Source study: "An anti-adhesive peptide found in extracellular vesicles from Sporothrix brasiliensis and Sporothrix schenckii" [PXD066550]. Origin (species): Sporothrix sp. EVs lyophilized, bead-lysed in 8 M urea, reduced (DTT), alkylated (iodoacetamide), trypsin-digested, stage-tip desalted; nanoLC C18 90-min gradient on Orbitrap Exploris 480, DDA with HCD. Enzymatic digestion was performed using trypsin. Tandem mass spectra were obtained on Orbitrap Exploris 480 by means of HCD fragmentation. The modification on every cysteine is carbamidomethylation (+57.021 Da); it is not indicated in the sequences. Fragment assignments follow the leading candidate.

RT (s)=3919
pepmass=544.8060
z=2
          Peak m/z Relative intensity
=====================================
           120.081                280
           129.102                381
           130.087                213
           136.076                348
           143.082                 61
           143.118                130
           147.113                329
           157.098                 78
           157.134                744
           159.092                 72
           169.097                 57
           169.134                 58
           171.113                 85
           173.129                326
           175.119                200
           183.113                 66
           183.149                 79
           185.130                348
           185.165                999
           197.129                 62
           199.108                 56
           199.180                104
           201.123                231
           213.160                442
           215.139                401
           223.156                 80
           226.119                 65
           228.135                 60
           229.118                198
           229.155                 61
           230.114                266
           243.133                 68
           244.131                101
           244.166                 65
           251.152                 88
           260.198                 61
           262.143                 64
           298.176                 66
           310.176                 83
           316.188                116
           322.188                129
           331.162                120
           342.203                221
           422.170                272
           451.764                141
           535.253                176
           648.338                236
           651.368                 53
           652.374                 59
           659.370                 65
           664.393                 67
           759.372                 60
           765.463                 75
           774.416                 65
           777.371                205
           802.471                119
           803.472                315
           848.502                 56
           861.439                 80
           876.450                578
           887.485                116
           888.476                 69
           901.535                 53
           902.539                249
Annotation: 147.113 (y1 +K), 422.170 (y3 +CD), 535.253 (y4 +L), 648.338 (y5 +L), 876.450 (y7 +VE), 213.160 (b2 +VI), 129.102 (y1-H2O), 130.087 (y1-NH3), 244.131 (y2-H2O), 759.372 (y6-H2O), 185.165 (a2), 342.203 (internal IVE)
Candidate: VIVELLCDK [very high, 99%]
Modifications: only the fixed ones
Chemical formula: C48H85N11O15S
Error: +2.5 ppm
Share of listed intensity explained: 36%
Observed mass: 1087.597 Da